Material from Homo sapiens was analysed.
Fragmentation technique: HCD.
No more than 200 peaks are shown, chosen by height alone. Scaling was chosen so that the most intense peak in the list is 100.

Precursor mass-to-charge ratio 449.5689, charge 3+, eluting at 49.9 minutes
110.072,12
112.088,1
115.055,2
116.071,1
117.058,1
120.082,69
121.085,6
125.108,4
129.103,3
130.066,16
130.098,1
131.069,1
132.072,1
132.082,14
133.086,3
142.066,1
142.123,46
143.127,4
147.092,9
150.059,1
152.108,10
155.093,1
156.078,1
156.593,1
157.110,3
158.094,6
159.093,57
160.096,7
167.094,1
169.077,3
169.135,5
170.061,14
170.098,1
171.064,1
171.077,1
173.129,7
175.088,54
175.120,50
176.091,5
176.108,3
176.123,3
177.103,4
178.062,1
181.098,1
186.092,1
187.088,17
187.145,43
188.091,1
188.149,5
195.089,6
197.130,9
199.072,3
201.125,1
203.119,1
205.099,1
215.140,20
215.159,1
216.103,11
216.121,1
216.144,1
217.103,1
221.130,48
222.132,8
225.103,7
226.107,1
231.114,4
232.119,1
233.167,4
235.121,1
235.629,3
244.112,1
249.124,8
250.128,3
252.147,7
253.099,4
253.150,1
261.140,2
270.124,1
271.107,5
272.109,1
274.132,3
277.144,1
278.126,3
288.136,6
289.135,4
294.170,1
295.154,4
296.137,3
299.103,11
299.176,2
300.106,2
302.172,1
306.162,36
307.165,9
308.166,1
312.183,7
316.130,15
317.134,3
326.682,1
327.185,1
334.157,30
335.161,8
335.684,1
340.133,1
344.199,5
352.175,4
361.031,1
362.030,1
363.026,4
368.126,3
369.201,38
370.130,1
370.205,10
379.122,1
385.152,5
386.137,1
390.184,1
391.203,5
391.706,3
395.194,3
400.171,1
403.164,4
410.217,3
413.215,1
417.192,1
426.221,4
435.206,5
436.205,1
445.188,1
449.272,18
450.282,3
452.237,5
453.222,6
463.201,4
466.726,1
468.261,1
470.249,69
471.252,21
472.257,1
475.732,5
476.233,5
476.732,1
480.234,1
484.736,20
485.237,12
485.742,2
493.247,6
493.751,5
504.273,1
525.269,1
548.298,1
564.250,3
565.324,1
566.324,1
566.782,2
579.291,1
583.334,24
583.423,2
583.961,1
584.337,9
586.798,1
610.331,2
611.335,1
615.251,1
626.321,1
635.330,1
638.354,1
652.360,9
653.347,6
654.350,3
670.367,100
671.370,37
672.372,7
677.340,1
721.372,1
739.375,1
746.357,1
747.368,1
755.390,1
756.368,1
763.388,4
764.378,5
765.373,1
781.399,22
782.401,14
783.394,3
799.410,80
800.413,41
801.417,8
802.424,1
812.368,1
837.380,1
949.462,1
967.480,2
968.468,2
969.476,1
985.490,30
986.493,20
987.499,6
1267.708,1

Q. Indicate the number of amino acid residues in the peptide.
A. 11 residues in total.

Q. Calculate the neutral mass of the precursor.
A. The m/z less the proton mass (1.00728), all multiplied by 3, is 1345.685 Da.

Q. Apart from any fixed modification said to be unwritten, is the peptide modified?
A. No, there is none to report.

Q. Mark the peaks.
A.
110.072 imm H
112.088 imm R-NH3
120.082 imm F
121.085 imm F M+1
156.593 y2++
157.110 y1-H2O+
158.094 y1-NH3+
159.093 imm W
160.096 imm W M+1
167.094 internal-GH-CO
173.129 internal-SL-CO
175.120 y1+
176.123 y1+ M+1
187.145 a2+
188.149 a2+ M+1
195.089 internal-GH
197.130 b2-H2O+
201.125 internal-SL
215.140 b2+
221.130 internal-TF-CO
222.132 internal-TF-CO M+1
231.114 internal-TF-H2O
232.119 internal-TF-H2O M+1
235.629 y4++
249.124 internal-TF
250.128 internal-TF M+1
278.126 internal-TGH-H2O
288.136 internal-WE-CO
294.170 y2-H2O+
295.154 y2-NH3+
296.137 internal-TGH
302.172 internal-SLT
306.162 internal-FW-CO
307.165 internal-FW-CO M+1
308.166 internal-FW-CO M+2
312.183 y2+
316.130 internal-WE
317.134 internal-WE M+1
326.682 y6-H2O++
327.185 y6-H2O++ M+1
334.157 internal-FW
335.161 internal-FW M+1
335.684 y6++
344.199 b3-H2O+
352.175 y3-NH3+
369.201 y3+
370.205 y3+ M+1
385.152 internal-WES-H2O
391.203 y7-H2O++
391.706 y7-H2O++ M+1
403.164 internal-WES
417.192 internal-TFW-H2O
435.206 internal-TFW
436.205 internal-TFW M+1
445.188 internal-FWE-H2O
452.237 y4-H2O+
453.222 y4-NH3+
463.201 internal-FWE
470.249 y4+
471.252 y4+ M+1
472.257 y4+ M+2
484.736 y8-NH3++
485.237 y8-NH3++ M+1
485.742 y8-NH3++ M+2
493.247 y8++
493.751 y8++ M+1
564.250 internal-TFWE
565.324 y5-H2O+
566.782 y9++
583.334 y5+
584.337 y5+ M+1
586.798 b10++
652.360 y6-H2O+
653.347 y6-NH3+
654.350 y6-NH3+ M+1
670.367 y6+
671.370 y6+ M+1
672.372 y6+ M+2
746.357 b6-H2O+
781.399 y7-H2O+
782.401 y7-H2O+ M+1
799.410 y7+
800.413 y7+ M+1
801.417 y7+ M+2
802.424 y7+ M+3
967.480 y8-H2O+
968.468 y8-NH3+
969.476 y8-NH3+ M+1
985.490 y8+
986.493 y8+ M+1
987.499 y8+ M+2

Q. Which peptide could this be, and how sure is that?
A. ITFWESLTGHR - 99%

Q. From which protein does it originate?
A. Centrosomal protein of 76 kDa (CEP76, Q8TAP6), residues 420 to 430.

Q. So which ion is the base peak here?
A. Ion y6+ is the peak at m/z 670.367: the last 6 residues (SLTGHR), charge 1+.